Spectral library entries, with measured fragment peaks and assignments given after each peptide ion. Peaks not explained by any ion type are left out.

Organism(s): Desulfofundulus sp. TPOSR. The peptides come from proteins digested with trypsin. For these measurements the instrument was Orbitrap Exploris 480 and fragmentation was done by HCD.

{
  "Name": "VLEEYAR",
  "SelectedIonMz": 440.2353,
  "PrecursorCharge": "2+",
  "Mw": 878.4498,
  "mz": [136.076,158.093,175.120,185.166,213.161,215.140,229.131,241.083,243.135,246.157,259.094,392.195,404.144,409.221,422.156,520.255,538.264,649.297,667.307,780.392],
  "abundance": [3,1,8,51,14,4,3,1,4,3,3,3,2,11,1,2,25,9,100,36],
  "assignment": ["imm(Y)","y1-NH3","y1","a2","b2","int. LE-CO","y2-NH3","int. EE-H2O","int. LE","y2","int. EE","y3-NH3","int. EEY-H2O","y3","int. EEY","y4-H2O","y4","y5-H2O","y5","y6"]
}
Estimated confidence: confident